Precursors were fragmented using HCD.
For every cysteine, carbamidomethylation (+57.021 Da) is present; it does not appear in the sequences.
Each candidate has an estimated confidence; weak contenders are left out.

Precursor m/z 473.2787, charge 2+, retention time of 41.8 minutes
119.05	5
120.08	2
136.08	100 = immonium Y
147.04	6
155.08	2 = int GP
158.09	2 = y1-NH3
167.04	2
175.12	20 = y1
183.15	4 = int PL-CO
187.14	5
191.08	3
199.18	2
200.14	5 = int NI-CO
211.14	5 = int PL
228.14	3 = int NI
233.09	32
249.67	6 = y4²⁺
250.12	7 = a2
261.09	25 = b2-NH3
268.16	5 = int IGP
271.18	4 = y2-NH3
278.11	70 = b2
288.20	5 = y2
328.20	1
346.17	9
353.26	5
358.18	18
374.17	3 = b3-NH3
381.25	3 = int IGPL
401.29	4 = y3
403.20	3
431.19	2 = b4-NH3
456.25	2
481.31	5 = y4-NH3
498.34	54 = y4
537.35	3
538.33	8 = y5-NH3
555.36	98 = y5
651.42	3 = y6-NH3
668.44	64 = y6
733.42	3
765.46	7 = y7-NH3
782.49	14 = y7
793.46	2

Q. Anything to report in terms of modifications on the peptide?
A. None.

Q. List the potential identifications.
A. {"YNIGPLIR": "firm"}